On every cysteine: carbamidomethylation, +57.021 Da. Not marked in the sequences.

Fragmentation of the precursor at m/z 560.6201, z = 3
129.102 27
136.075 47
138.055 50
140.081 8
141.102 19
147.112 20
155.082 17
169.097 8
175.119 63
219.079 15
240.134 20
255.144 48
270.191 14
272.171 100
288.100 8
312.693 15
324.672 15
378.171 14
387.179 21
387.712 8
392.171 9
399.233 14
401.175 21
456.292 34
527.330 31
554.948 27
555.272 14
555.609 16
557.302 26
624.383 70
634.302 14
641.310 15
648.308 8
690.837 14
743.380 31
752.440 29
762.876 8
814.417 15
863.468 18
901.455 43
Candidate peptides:
1. RIESYQEGAPAAIPR with a sodium ion in place of a proton (+21.982 Da); the site is not settled	90%
Protein: Carbonic anhydrase (CA, Q945G8) | Organism: Phaeodactylum tricornutum
Peaks accounted for:
m/z 272.171: y2
m/z 624.383: y6
m/z 175.119: y1
m/z 255.144: y2-17
m/z 136.075: Y immonium
m/z 456.292: y4
m/z 527.330: y5
m/z 752.440: y8
m/z 554.948: precursor-17(3+)
m/z 240.134: internal APA
m/z 141.102: internal AP-28
m/z 641.310: y12(2+)
m/z 312.693: y6(2+)
m/z 270.191: b2
m/z 399.233: b3
m/z 169.097: internal AP
m/z 648.308: b12(2+)

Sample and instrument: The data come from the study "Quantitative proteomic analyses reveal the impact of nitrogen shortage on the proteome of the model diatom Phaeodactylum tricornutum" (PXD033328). The sample is from Phaeodactylum tricornutum. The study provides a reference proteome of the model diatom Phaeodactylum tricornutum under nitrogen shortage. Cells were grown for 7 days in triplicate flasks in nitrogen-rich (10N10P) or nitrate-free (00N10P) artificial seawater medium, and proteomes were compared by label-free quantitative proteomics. Conditions of this sample: strain: Pt1 CCMP2561; material: cells; time: 7 days. The proteins were cleaved with trypsin. Instrument used: Q Exactive HF. Fragmentation used: HCD.